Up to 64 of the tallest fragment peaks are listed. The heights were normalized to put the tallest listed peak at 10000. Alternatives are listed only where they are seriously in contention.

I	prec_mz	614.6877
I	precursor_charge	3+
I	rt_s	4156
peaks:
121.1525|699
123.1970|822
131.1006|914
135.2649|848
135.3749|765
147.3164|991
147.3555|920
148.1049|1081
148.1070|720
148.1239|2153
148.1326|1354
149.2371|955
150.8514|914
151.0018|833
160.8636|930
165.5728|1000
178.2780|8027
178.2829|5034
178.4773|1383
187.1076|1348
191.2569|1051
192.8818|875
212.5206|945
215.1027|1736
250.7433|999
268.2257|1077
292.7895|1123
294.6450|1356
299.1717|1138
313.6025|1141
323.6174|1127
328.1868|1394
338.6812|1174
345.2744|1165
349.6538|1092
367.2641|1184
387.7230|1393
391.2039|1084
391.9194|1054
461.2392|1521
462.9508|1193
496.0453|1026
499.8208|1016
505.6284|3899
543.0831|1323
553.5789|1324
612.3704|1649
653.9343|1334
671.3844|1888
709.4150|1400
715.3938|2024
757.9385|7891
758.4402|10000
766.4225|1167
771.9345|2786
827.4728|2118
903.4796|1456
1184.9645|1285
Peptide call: VDIPSYLVKPGQTIGVR (prob. 0.90)
Modified residues: none | Elemental formula: C84H140N22O24 | Error: +0.1 ppm | Intensity explained: 30% | Cleavages seen: 4 of 16 | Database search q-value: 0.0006 | Protein match: Small ribosomal subunit protein uS4 (rpsD, P21466) | Taxon: Bacillus subtilis | Measured neutral mass: 1841.041 Da | Order taken from the database: V1-D2, S5-K9, P10-R17
Assignments: 187.1076 = a2, 215.1027 = b2, 328.1868 = b3, 505.6284 = y14^3, 709.4150 = y13^2, 757.9385 = y14^2, 758.4402 = y14^2 iso1, 827.4728 = y8

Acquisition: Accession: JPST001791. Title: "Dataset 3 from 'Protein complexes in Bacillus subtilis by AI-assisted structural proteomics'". Organism(s): Bacillus subtilis subsp. subtilis str. 168. Conditions of this sample: strain: 168; material: cells, soluble proteome; treatment: in-cell crosslinking with DSSO; extract: crosslinked peptides enriched by cation exchange and size exclusion chromatography. The digestion used trypsin. The peptides were measured on Orbitrap Fusion Lumos.